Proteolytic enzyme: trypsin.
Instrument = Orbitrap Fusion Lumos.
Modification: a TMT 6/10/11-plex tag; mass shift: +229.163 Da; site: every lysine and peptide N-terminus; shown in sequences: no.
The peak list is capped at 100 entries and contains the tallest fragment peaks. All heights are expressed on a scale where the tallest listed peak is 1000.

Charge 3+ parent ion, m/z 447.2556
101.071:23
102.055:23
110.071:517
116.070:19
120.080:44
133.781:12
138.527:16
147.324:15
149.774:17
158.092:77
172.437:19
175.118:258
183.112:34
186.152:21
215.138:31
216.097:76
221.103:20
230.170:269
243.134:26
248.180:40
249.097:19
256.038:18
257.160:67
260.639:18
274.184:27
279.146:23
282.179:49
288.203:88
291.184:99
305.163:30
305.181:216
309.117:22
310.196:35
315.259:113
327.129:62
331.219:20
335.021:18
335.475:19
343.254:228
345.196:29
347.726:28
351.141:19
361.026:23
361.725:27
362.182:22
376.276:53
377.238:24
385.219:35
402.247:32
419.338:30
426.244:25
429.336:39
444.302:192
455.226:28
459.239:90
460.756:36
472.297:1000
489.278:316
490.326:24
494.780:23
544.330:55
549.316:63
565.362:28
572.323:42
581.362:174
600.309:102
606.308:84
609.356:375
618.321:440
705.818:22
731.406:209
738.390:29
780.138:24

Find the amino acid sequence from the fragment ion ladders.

The 3+ precursor at m/z 447.2556 corresponds to a neutral mass of 1338.745 Da.

y series | from C-terminus | start H2O + H+ (19.018):
y1 175.118: +156.100 = R
y2 274.184: +99.066 = V
y3 402.247: +128.063 = Q
y4 489.278: +87.031 = S
y5 618.321: +129.043 = E
y6 731.406: +113.085 = L/I
From the last y ion up to MH+: 608.35 = a gap of unknown composition

The b ions, taken from the N-terminus, build up from a proton (1.007):
b1 343.254: +342.247 = L/I with the terminal +229.16
b2 472.297: +129.043 = E
b3 609.356: +137.059 = H

Peptide: LEHLESQVR | calculated mass: 1338.746 Da. These steps cannot tell L from I.

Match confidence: firm
Marked peaks:
175.118 y1
274.184 y2
402.247 y3
489.278 y4
618.321 y5
731.406 y6
343.254 b1
472.297 b2
609.356 b3
305.181 b3^2+
361.725 b4^2+
426.244 b5^2+
158.092 y1-NH3
257.160 y2-NH3
385.219 y3-NH3
600.309 y5-H2O
460.756 b6-H2O^2+
315.259 a1
444.302 a2
581.362 a3
215.138 int. LE-CO
216.097 int. SQ
243.134 int. LE
101.071 Imm-Q
102.055 Imm-E
110.071 Imm-H
230.170 intact tag